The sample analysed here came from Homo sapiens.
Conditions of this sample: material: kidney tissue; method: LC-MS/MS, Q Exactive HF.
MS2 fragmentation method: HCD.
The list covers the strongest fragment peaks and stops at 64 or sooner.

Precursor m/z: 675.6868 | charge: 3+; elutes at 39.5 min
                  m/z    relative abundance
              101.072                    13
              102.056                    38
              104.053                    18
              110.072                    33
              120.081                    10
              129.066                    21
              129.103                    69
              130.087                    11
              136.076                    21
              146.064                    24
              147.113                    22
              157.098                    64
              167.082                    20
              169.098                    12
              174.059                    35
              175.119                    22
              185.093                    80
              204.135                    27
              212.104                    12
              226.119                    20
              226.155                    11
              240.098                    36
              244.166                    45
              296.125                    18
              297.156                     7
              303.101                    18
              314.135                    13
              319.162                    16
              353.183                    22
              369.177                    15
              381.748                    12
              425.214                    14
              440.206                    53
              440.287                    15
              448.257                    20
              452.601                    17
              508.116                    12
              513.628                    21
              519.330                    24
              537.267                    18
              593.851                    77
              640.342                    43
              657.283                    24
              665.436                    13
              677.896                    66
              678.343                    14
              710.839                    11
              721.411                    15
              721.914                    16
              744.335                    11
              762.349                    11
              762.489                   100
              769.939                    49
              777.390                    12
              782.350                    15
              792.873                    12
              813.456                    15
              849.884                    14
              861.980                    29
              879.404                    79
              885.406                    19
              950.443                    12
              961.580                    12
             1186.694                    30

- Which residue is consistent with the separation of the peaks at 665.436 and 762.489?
  The spacing of 97.053 matches proline (P), whose residue mass is 97.053.

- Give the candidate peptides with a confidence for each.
  (ac)-MEPSPSPAPQAQPPKPVPK
Posterior probability: 99%

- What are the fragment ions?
  147.113 y1, 244.166 y2, 440.287 y4, 665.436 y6, 762.489 y7, 381.748 y7^2, 961.580 y9, 1186.694 y11, 593.851 y11^2, 677.896 y13^2, 721.411 y14^2, 769.939 y15^2, 813.456 y16^2, 861.980 y17^2, 174.059 b1, 303.101 b2, 129.103 y1-H2O, 130.087 y1-NH3, 226.155 y2-H2O, 146.064 a1, 296.125 EPS-H2O internal, 297.156 APQ internal, 314.135 EPS internal, 353.183 PSPA internal, 369.177 PSPS internal, 425.214 PQAQ internal, 519.330 PPKPV internal, 537.267 PSPSPA internal, 101.072 imm Q, 102.056 imm E, 104.053 imm M, 721.914 y14^2+i

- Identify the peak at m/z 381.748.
  Identity of m/z 381.748: y7^2 - the last 7 residues (PPKPVPK), charge 2+.

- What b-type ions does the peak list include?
  b1 and b2.